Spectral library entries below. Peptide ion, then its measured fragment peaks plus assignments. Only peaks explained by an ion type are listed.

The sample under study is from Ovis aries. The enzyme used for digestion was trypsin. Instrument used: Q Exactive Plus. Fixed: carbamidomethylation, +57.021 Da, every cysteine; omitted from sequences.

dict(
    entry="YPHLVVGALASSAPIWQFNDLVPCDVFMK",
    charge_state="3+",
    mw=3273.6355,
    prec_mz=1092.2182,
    mz_array=[235.119, 343.161, 373.117, 397.225, 425.222, 449.287, 472.184, 511.265, 524.290, 525.281, 610.332, 619.254, 639.316, 709.403, 750.293, 766.421, 837.459, 896.400, 950.549, 995.466, 1021.581, 1177.627, 1223.585, 1248.676, 1266.687, 1337.619, 1476.832, 1484.690, 1595.717],
    intensity_array=[0.04, 0.04, 0.18, 0.05, 0.12, 0.05, 0.16, 0.05, 0.07, 0.09, 0.08, 0.14, 0.05, 0.08, 0.04, 0.05, 0.11, 1.00, 0.09, 0.11, 0.09, 0.04, 0.05, 0.14, 0.13, 0.06, 0.09, 0.07, 0.05],
    ion=["internal-PH", "internal-NDL", "internal-PCD", "internal-PIW", "y3", "internal-HLVV", "internal-VPCD", "b4", "y4", "internal-PIWQ", "b5", "internal-PCDVF", "y5", "b6", "internal-PCDVFM", "b7", "b8", "y7", "b9", "y8", "b10", "b12-H2O", "y10", "b13-H2O", "b13", "y11", "b15", "y12", "y13-NH3"]
)
Estimated confidence: confident

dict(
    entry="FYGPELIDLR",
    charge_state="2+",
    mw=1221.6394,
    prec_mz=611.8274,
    mz_array=[86.097, 102.055, 120.081, 127.087, 136.076, 155.081, 175.119, 199.108, 227.102, 271.176, 283.144, 284.123, 288.203, 311.138, 340.186, 397.207, 403.229, 428.249, 516.314, 629.397, 740.432, 758.439, 855.492, 895.494, 912.513, 1075.570],
    intensity_array=[0.43, 0.05, 1.00, 0.15, 0.82, 0.14, 0.18, 0.06, 0.11, 0.04, 0.59, 0.12, 0.90, 0.08, 0.05, 0.07, 0.11, 0.06, 0.16, 0.25, 0.05, 0.16, 0.20, 0.04, 0.69, 0.08],
    ion=["imm. L/I", "imm. E", "imm. F", "internal-GP-CO", "imm. Y", "internal-GP", "y1", "internal-PE-CO", "internal-PE", "y2-NH3", "a2", "internal-GPE", "y2", "b2", "internal-PEL", "internal-GPEL", "y3", "y7++", "y4", "y5", "y6-H2O", "y6", "y7", "y8-NH3", "y8", "y9"]
)
Estimated confidence: confident

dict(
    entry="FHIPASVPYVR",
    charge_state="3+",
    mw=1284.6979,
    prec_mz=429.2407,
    mz_array=[110.071, 120.081, 136.075, 158.092, 169.097, 175.119, 223.154, 233.128, 251.148, 257.161, 261.123, 267.655, 274.187, 285.134, 360.191, 398.218, 420.222, 437.250, 516.291, 517.279, 534.303, 566.306, 635.327, 653.340],
    intensity_array=[0.17, 0.17, 0.12, 0.04, 0.03, 0.22, 0.04, 0.13, 0.05, 0.06, 0.14, 0.21, 0.11, 0.61, 0.03, 0.71, 0.05, 0.33, 0.06, 0.10, 1.00, 0.05, 0.09, 0.07],
    ion=["imm. H", "imm. F", "imm. Y", "y1-NH3", "internal-PA", "y1", "internal-HI-CO", "internal-PY-CO", "internal-HI", "y2-NH3", "internal-PY", "y4++", "y2", "b2", "internal-VPY", "b3", "y3-NH3", "y3", "y4-H2O", "y4-NH3", "y4", "b5", "b6-H2O", "b6"]
)
Estimated confidence: confident

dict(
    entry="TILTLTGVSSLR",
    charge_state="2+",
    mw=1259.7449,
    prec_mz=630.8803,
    mz_array=[175.119, 187.144, 197.128, 201.123, 215.139, 310.212, 328.223, 371.231, 411.260, 429.269, 462.267, 561.335, 618.356, 719.404, 832.485, 915.528, 933.535, 1028.606, 1046.620],
    intensity_array=[0.22, 1.00, 0.06, 0.04, 0.54, 0.07, 0.07, 0.04, 0.09, 0.03, 0.08, 0.05, 0.30, 0.44, 0.27, 0.03, 0.38, 0.05, 0.33],
    ion=["y1", "a2", "b2-H2O", "internal-SL", "b2", "b3-H2O", "b3", "internal-LTGV", "b4-H2O", "b4", "y4", "y5", "y6", "y7", "y8", "y9-H2O", "y9", "y10-H2O", "y10"]
)
Estimated confidence: confident